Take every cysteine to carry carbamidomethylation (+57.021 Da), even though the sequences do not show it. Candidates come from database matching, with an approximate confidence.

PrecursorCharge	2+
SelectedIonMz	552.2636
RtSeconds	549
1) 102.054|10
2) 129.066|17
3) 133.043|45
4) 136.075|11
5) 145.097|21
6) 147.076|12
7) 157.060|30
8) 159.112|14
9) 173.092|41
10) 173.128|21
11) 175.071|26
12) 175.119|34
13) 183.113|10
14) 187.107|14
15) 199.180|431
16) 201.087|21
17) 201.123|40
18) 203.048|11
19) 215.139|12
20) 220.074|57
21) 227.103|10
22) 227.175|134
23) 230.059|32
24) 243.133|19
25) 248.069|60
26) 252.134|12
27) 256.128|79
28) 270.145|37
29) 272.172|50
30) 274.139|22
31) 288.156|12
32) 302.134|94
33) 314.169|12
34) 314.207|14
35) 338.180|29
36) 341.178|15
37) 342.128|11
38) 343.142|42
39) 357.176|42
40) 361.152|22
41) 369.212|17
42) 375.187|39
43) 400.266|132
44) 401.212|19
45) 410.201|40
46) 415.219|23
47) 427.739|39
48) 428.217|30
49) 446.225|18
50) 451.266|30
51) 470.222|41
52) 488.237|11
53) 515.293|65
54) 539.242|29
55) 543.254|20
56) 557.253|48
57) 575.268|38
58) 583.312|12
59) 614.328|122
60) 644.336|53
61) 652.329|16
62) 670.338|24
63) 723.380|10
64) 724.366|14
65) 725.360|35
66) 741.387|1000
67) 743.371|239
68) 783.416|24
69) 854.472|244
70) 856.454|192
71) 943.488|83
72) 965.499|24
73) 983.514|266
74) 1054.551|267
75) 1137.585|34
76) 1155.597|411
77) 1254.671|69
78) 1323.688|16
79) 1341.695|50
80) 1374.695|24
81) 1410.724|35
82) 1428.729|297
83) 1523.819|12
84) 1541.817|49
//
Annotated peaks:
m/z 175.119: y(1)
m/z 338.180: y(2)
m/z 451.266: y(3)
m/z 614.328: y(4)
m/z 743.371: y(5)
m/z 856.454: y(6)
m/z 943.488: y(7)
m/z 248.069: b(2)
m/z 361.152: b(3)
m/z 725.360: y(5)-18
m/z 230.059: b(2)-18
m/z 343.142: b(3)-18
m/z 133.043: a(1)
m/z 220.074: a(2)
m/z 543.254: precursor-18^2+
m/z 102.054: immonium E
m/z 136.075: immonium Y
First choice: CSIEYLYR (high, 99%)
Formula: C49H74N12O15S; Calculated mass: 1102.5117 Da; Precursor mass error: +0.8 ppm; Cleavages seen: 7 of 7; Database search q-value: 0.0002; Measured neutral mass: 1102.513 Da; Order not fixed by the main ion series: none

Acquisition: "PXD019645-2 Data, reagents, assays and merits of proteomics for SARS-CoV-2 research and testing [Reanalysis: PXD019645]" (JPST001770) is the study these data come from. Cleaved with trypsin. The instrument in this experiment was Orbitrap Fusion Lumos.